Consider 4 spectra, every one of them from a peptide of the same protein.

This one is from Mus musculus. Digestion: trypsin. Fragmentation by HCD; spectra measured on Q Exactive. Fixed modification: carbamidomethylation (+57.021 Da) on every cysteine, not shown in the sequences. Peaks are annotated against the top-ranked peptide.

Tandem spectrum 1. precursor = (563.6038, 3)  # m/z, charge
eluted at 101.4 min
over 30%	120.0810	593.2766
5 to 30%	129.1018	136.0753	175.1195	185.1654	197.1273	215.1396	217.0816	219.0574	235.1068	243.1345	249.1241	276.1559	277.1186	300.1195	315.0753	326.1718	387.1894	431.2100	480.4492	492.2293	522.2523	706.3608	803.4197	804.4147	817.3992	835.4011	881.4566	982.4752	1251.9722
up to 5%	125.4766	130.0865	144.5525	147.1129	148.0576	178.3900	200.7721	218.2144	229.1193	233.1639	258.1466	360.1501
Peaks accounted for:
m/z 120.0810: immonium F
m/z 593.2766: y5
m/z 706.3608: y6
m/z 215.1396: a2
m/z 276.1559: y2
m/z 492.2293: y4
m/z 817.3992: y7-H2O
m/z 835.4011: y7
m/z 129.1018: y1-H2O
m/z 982.4752: y8
m/z 431.2100: b4
m/z 243.1345: b2
m/z 277.1186: EF internal
m/z 217.0816: SE internal
m/z 326.1718: b3-H2O
m/z 387.1894: y3-H2O
m/z 249.1241: EF-CO internal
m/z 147.1129: y1
m/z 258.1466: y2-H2O
m/z 130.0865: y1-NH3
Suggested sequence: LETSEFFELTSEEK
Confidence: secure, 99%

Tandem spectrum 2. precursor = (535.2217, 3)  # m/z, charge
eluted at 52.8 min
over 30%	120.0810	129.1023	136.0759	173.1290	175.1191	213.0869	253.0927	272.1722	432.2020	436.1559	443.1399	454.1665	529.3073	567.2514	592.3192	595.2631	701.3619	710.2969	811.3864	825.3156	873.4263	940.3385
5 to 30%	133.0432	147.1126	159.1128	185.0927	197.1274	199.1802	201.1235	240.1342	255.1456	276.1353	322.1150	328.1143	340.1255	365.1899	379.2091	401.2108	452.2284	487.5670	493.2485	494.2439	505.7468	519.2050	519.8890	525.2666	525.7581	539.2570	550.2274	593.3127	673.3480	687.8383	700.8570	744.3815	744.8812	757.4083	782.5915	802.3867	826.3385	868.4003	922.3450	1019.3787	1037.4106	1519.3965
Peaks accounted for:
m/z 567.2514: b5
m/z 595.2631: y4
m/z 253.0927: b2
m/z 454.1665: b4
m/z 432.2020: y3
m/z 825.3156: y6
m/z 940.3385: y7
m/z 272.1722: y2
m/z 436.1559: b4-H2O
m/z 136.0759: immonium Y
m/z 213.0869: PD internal
m/z 710.2969: y5
m/z 175.1191: y1
m/z 443.1399: PDDD internal
m/z 328.1143: PDD internal
m/z 539.2570: a5
m/z 519.2050: y8++
m/z 255.1456: y2-NH3
m/z 550.2274: b5-NH3
m/z 1037.4106: y8
m/z 185.0927: PD-CO internal
m/z 322.1150: b3-H2O
m/z 1019.3787: y8-H2O
m/z 922.3450: y7-H2O
m/z 452.2284: HSNL internal
m/z 133.0432: immonium C(cam)
m/z 340.1255: b3
Suggested sequence: DHSNLPDDDYCPR
Confidence: secure, 99%

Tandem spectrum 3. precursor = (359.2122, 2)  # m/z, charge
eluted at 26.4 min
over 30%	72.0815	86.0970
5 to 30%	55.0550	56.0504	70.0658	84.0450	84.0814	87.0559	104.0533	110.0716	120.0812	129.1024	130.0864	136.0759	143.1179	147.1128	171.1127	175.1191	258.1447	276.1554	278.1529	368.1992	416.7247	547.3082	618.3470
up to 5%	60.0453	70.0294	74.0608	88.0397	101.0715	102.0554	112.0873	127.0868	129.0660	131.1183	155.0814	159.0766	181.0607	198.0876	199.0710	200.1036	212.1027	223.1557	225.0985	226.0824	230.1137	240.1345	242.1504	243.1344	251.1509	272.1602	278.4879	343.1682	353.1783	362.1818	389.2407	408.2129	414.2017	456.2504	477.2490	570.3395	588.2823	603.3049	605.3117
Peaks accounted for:
m/z 72.0815: immonium V
m/z 86.0970: immonium L/I
m/z 143.1179: a2
m/z 147.1128: y1
m/z 129.1024: y1-H2O
m/z 547.3082: y5
m/z 84.0814: immonium K-NH3
m/z 171.1127: b2
m/z 618.3470: y6
m/z 130.0864: y1-NH3
m/z 84.0450: immonium E-H2O
m/z 258.1447: b3
m/z 276.1554: y2
m/z 102.0554: immonium E
m/z 60.0453: immonium S
m/z 159.0766: AS internal
m/z 212.1027: ASA-H2O internal
m/z 389.2407: y3
m/z 240.1345: b3-H2O
m/z 272.1602: SAL internal
m/z 243.1344: LE internal
m/z 230.1137: ASA internal
Suggested sequence: VASALEK
Confidence: secure, 99%

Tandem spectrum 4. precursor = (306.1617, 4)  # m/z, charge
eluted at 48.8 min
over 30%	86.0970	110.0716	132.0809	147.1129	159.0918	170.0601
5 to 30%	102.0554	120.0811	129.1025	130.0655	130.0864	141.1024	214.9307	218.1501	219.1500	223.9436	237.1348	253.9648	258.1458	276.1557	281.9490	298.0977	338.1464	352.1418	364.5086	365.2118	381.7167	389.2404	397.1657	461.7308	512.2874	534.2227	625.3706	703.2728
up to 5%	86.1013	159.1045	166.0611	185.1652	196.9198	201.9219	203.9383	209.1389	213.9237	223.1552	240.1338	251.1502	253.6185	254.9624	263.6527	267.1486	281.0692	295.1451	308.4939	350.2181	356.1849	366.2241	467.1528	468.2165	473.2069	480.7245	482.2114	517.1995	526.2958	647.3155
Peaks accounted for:
m/z 86.0970: immonium L/I
m/z 159.0918: immonium W
m/z 110.0716: immonium H
m/z 147.1129: y1
m/z 129.1025: y1-H2O
m/z 130.0864: y1-NH3
m/z 258.1458: y2-H2O
m/z 298.0977: CH internal
m/z 461.7308: y7++
m/z 381.7167: y6++
m/z 237.1348: HV internal
m/z 389.2404: y3
m/z 276.1557: y2
m/z 534.2227: CHVH internal
m/z 397.1657: CHV internal
m/z 625.3706: y5
m/z 102.0554: immonium E
m/z 251.1502: HL internal
m/z 263.6527: y4++
m/z 526.2958: y4
m/z 223.1552: HL-CO internal
m/z 209.1389: HV-CO internal
m/z 350.2181: VHL internal
Suggested sequence: LWCHVHLEK
Confidence: secure, 99%

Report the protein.
Tyrosine-protein kinase BAZ1B (Baz1b, Q9Z277).

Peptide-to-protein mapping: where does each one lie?
LWCHVHLEK (336-344), LETSEFFELTSEEK (733-746), DHSNLPDDDYCPR (944-956), VASALEK (1145-1151).

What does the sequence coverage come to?
43/1479 residues (3%).